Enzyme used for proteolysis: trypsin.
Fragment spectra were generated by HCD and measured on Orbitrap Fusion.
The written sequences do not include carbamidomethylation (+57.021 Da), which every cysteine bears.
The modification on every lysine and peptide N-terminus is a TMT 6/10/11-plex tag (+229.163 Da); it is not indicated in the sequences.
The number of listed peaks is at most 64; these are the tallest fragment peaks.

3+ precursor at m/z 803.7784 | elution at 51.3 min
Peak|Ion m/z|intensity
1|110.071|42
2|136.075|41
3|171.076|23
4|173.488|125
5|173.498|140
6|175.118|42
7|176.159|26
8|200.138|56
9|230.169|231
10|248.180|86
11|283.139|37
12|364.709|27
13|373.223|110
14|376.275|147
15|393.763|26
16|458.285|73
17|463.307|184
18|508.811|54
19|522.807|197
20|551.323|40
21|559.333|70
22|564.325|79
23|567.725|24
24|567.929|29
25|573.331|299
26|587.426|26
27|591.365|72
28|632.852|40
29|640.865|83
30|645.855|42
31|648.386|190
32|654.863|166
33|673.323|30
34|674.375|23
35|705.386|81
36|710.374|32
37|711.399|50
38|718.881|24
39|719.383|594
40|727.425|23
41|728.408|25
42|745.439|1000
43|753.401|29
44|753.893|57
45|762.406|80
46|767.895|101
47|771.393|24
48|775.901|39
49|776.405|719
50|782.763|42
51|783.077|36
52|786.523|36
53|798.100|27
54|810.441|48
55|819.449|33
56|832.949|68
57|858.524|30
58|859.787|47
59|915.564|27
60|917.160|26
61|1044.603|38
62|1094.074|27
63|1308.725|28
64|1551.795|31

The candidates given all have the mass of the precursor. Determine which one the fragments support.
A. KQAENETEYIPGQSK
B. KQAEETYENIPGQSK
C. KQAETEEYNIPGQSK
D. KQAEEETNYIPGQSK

Answer B: KQAEETYENIPGQSK. Matched b and y ions by option: 15 for A, 21 for B, 19 for C and 17 for D.

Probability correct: 99%
Interpreted peaks: 745.439: y5+ | 776.405: b9++ | 719.383: b8++ | 573.331: b6++ | 230.169: tag ion | 522.807: b5++ | 648.386: y4+ | 463.307: y2+ | 654.863: b7++ | 376.275: y1+ | 373.223: y5++ | 767.895: b9-NH3++ | 564.325: b6-H2O++ | 458.285: b4++ | 591.365: y3+ | 832.949: b10++ | 645.855: b7-H2O++ | 136.075: Y immonium | 1044.603: b5+ | 283.139: int(PGQ) | 786.523: b3+ | 710.374: b8-H2O++ | 1551.795: b9+ | 858.524: y6+ | 1308.725: b7+ | 364.709: y5-NH3++ | 798.100: prec-NH3+++ | 915.564: b4+ | 587.426: b1+ | 393.763: b3++ | 728.408: y5-NH3+ | 727.425: y5-H2O+